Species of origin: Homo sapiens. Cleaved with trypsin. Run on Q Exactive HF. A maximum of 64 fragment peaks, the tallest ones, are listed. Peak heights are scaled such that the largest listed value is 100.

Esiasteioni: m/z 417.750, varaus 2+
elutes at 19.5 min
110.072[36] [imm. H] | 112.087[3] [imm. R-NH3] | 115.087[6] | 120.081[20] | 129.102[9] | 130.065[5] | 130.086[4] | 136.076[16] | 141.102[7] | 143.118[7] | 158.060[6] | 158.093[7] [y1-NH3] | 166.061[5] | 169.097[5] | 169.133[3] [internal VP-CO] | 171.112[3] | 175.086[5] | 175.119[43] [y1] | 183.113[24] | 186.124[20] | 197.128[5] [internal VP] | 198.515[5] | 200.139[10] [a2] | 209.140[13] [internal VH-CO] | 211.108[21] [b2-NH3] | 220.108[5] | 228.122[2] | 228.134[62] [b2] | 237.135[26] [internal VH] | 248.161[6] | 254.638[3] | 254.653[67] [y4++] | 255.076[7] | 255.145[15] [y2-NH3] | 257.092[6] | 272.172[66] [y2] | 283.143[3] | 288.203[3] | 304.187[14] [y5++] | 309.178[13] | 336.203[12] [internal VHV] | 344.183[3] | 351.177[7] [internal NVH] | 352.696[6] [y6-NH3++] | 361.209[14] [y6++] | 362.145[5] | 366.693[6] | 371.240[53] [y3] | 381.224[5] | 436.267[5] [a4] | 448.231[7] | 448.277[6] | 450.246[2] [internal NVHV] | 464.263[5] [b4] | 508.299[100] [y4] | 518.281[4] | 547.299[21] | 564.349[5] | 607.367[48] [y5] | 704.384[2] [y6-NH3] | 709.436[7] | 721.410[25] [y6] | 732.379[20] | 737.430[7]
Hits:
  LNVHVPR (0.99)
Mods: none | Chemical formula: C37H63N13O9 | Intensity explained: 70% | Backbone bonds with an ion: 6 of 6 | From protein: BPI fold-containing family B member 2 (BPIFB2, Q8N4F0) | Protein positions: 72-78 | Taxon: Homo sapiens | Measured neutral mass: 833.485 Da | Order not shown by the fragments: none